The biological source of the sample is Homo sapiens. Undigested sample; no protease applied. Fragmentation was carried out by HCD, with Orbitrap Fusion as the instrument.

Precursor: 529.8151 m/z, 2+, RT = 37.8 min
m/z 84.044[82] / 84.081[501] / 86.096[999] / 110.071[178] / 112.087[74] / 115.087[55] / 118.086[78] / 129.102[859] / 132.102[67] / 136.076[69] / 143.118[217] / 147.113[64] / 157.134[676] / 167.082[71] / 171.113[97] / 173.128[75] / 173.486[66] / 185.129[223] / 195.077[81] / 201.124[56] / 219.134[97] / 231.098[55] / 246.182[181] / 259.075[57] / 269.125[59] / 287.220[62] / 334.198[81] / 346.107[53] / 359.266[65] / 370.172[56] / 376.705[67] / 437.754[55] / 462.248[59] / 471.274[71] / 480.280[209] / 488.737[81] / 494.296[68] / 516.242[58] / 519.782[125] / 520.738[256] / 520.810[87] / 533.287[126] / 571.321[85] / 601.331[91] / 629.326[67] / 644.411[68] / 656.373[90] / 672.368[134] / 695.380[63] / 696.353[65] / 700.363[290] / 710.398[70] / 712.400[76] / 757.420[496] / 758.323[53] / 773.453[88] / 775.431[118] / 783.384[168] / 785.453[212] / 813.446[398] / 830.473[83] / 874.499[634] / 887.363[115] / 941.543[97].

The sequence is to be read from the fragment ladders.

For precursor m/z 529.8151 and charge 2+: neutral mass 1057.616 Da.

y ions in order from the C-terminus, measured from water plus a proton (19.018):
y1 118.086: +99.068 = V
y2 246.182: +128.096 = K
y3 359.266: +113.084 = L/I
y5 644.411: +285.145 = tentatively E + R, or V + W, order unknown
y6 773.453: +129.042 = E
y7 874.499: +101.046 = T
MH+ exceeds the last y ion by 184.12, corresponding to tentatively A + L/I, order unknown

The b ladder begins at 1.007 (a proton) and is read from the N-terminus:
b2 185.129: +184.122 = tentatively A + L/I, order unknown
b 571.321: +386.192 = a gap that this step does not resolve
b 700.363: +129.042 = E
b 813.446: +113.083 = L/I
b 941.543: +128.097 = K
End of the b ladder to MH+ - H2O: 99.07 = V

Between the cleavages of b 571.321 and y 644.411, by the precursor mass: 156.10 = R

These singly charged ions give only part of the sequence: [gap 184.122]TERELKV. L = Leu or Ile.

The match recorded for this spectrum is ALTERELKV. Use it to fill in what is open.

Gap 184.122 -> AL (184.121)
Peptide mass: 1057.613 Da (calculated).

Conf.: 99%
Peak labels: 118.086: y(1), 246.182: y(2), 359.266: y(3), 644.411: y(5), 773.453: y(6), 874.499: y(7), 437.754: y(7)++, 494.296: y(8)++, 185.129: b(2), 571.321: b(5), 700.363: b(6), 813.446: b(7), 941.543: b(8), 471.274: b(8)++, 157.134: a(2), 672.368: a(6), 785.453: a(7), 520.810: prec-H2O++, 231.098: int(TE), 516.242: int(TERE), 84.044: E-H2O immonium, 84.081: K-NH3 immonium, 86.096: L/I immonium, 112.087: R-NH3 immonium